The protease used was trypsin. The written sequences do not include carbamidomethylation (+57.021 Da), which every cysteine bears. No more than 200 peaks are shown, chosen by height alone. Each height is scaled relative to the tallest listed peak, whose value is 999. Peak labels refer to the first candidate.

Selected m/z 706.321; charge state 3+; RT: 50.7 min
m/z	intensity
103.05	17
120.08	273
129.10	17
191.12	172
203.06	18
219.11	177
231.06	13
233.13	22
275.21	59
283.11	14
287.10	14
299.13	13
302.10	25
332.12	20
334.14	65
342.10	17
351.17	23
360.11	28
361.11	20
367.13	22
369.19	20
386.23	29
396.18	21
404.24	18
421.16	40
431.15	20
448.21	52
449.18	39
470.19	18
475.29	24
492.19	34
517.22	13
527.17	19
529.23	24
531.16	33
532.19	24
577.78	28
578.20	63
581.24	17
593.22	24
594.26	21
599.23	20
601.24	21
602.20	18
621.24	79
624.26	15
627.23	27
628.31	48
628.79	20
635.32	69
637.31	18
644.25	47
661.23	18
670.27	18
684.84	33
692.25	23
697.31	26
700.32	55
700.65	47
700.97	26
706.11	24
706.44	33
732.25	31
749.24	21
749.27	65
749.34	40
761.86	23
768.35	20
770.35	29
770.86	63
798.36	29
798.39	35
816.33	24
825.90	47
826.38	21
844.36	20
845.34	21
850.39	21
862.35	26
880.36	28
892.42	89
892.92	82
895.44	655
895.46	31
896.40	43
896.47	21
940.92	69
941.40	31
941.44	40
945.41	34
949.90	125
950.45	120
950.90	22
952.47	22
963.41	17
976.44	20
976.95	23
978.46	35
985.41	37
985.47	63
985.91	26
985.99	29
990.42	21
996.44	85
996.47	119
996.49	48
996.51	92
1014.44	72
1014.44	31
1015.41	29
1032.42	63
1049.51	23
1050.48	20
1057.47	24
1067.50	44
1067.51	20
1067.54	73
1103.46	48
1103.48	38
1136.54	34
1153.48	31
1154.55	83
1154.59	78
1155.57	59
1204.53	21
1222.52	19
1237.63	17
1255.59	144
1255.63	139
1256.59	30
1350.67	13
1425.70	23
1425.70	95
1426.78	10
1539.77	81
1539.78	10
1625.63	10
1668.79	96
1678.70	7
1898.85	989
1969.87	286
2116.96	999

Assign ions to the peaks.
- y2, 275.21
- y4, 475.29
- y5, 635.32
- y6, 798.39
- y7, 895.44
- y8, 996.49
- y9, 1067.51
- y10, 1154.55
- y10++, 577.78
- y11, 1255.59
- y11++, 628.31
- y12++, 684.84
- y13, 1425.70
- y14, 1539.77
- y15, 1668.79
- y16++, 892.42
- y17, 1898.85
- y18, 1969.87
- b2, 219.11
- b3, 334.14
- b5, 578.20
- b6, 692.25
- b7, 749.27
- b8, 862.35
- b9, 963.41
- b12, 1222.52
- y1-H2O, 129.10
- y8-H2O, 978.46
- y9-H2O, 1049.51
- y9-NH3, 1050.48
- y10-H2O, 1136.54
- y12-H2O, 1350.67
- y14-NH3++, 761.86
- y15-H2O++, 825.90
- y15-NH3++, 826.38
- y17-H2O++, 940.92
- y17-NH3++, 941.40
- y18-H2O++, 976.44
- b4-H2O, 431.15
- b7-NH3, 732.25
- b8-NH3, 845.34
- b9-H2O, 945.41
- b10-H2O, 1032.42
- b11-H2O, 1103.46
- b12-H2O, 1204.53
- b15-NH3, 1625.63
- a2, 191.12
- p-H2O+++, 700.32
- p, 2116.96
- internal ADD, 302.10
- internal PYC, 421.16
- internal PYCA, 492.19
- internal PYCAE, 621.24
- imm F, 120.08
- p-H2O+++ isotope, 700.65
- y16++ isotope, 892.92
- y18-H2O++ isotope, 976.95
- y11 isotope, 1256.59

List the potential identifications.
FADDENGLTSATPYCAEKK
Conf.: confident

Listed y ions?
y2, y4, y5, y6, y7, y8, y9, y10, y11, y12, y13, y14, y15, y16, y17 and y18.

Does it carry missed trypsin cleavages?
The enzyme failed to cut after K18, giving a count of 1.